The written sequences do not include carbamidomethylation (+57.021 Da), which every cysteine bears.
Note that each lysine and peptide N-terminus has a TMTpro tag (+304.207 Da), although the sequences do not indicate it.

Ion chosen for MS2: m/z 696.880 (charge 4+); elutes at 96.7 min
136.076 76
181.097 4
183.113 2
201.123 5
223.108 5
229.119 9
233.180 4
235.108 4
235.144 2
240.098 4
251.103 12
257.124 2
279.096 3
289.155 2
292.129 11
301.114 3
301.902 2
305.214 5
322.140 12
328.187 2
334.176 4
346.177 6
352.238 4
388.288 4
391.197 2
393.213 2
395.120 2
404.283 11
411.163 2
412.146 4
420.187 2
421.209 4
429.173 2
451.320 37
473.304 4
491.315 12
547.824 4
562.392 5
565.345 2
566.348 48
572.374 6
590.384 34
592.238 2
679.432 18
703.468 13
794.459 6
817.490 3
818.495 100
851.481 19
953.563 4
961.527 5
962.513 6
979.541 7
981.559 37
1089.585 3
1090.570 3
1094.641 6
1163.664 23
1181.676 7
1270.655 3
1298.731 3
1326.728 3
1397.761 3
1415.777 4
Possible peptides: {"VSVLDYLSYAVYQQGDLDK": 0.99}
Molecular formula: C115[13C]14H200N24[15N]4O39; Monoisotopic mass: 2783.4879 Da; Explained intensity: 91%; Bonds covered: 16 of 18; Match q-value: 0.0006; Neutral mass: 2783.491 Da; Stretches of unproven order: Y9-A10, Y12-Q13
Assignments:
136.076 76 immonium Y
181.097 4 unknown
183.113 2 int LS-H2O
201.123 5 int LS
223.108 5 int SY-CO
229.119 9 int LD
233.180 4 unknown
235.108 4 int YA
235.144 2 unknown
240.098 4 unknown
251.103 12 int SY
257.124 2 int QQ
279.096 3 int DY
289.155 2 unknown
292.129 11 int YQ
301.114 3 int QGD
301.902 2 unknown
305.214 5 intact tag
322.140 12 int SYA
328.187 2 int VLD
334.176 4 int YAV
346.177 6 unknown
352.238 4 unknown
388.288 4 unknown
391.197 2 int VYQ
393.213 2 unknown
395.120 2 unknown
404.283 11 b1
411.163 2 unknown
412.146 4 unknown
420.187 2 int YQQ
421.209 4 int SYAV
429.173 2 int QQGD
451.320 37 y1
473.304 4 b2-H2O
491.315 12 b2
547.824 4 unknown
562.392 5 a3
565.345 2 unknown
566.348 48 y2
572.374 6 b3-H2O
590.384 34 b3
592.238 2 unknown
679.432 18 y3
703.468 13 b4
794.459 6 y4
817.490 3 unknown
818.495 100 b5
851.481 19 y5
953.563 4 a6
961.527 5 y6-H2O
962.513 6 y6-NH3
979.541 7 y6
981.559 37 b6
1089.585 3 y7-H2O
1090.570 3 y7-NH3
1094.641 6 b7
1163.664 23 b8-H2O
1181.676 7 b8
1270.655 3 y8
1298.731 3 unknown
1326.728 3 b9-H2O
1397.761 3 b10-H2O
1415.777 4 b10

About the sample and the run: Conditions of this sample: organism: Homo sapiens; strain: H1299; material: cells. Digestion was done with trypsin. Acquired on Q Exactive HF-X.